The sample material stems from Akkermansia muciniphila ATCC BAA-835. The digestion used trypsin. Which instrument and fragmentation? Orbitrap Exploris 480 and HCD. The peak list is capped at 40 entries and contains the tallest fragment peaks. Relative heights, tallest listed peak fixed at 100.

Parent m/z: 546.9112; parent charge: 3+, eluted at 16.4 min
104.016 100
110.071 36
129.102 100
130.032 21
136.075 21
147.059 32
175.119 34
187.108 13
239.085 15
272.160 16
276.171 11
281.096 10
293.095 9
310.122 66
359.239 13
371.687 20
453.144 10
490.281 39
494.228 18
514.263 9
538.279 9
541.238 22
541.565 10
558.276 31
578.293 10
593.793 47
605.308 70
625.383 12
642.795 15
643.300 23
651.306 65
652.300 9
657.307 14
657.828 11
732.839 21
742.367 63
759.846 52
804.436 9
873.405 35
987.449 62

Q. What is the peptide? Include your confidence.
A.
- C(pam)YDAKNMHDMALR: 90%

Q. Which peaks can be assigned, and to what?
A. 110.071 = immonium H | 136.075 = immonium Y | 147.059 = a1 | 175.119 = y1 | 310.122 = a2 | 359.239 = y3 | 371.687 = y6^2 | 453.144 = b3 | 490.281 = y4 | 494.228 = y8^2 | 541.238 = precursor-NH3^3 | 558.276 = y9^2 | 593.793 = y10^2 | 605.308 = y5 | 642.795 = y11-NH3^2 | 643.300 = y11-NH3^2 M+1 | 651.306 = y11^2 | 732.839 = y12^2 | 742.367 = y6 | 873.405 = y7 | 987.449 = y8

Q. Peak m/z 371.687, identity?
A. You are looking at y6^2 at m/z 371.687, which corresponds to the last 6 residues (HDMALR), charge 2+.